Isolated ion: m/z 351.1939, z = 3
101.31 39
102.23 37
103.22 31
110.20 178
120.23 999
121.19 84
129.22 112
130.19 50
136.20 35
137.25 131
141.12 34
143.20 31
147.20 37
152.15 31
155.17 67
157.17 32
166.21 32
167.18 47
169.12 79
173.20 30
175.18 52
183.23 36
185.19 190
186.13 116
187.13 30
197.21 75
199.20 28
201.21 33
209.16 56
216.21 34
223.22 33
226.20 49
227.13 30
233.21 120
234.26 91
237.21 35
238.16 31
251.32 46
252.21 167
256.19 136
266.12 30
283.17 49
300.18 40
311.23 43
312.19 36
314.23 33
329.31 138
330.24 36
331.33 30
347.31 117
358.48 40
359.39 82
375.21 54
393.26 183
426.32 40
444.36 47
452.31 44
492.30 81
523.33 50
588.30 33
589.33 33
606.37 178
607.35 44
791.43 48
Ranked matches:
#1 FLGQNVHAR(+10) [99%]
Formula: C40[13C]6H72N12[15N]4O12; Intensity explained: 47%; Species: Homo sapiens; Neutral mass: 1050.560 Da
Annotation: 110.20 imm H, 120.23 imm F, 167.18 y1-18, 185.19 y1, 233.21 a2, 256.19 y2, 300.18 b3-18, 359.39 y6-17^2, 375.21 y3-18, 393.26 y3, 492.30 y4, 606.37 y5, 607.35 y5 iso1, 791.43 y7

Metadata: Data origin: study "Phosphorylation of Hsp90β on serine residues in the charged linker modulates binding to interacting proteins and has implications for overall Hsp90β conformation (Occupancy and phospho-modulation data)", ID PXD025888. In terms of species, the sample is from Homo sapiens. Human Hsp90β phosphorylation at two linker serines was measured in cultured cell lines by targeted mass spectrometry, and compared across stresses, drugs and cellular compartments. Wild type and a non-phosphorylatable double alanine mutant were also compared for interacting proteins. Source instrument: Orbitrap Fusion. The fragment scans are low resolution (about ±0.5 m/z).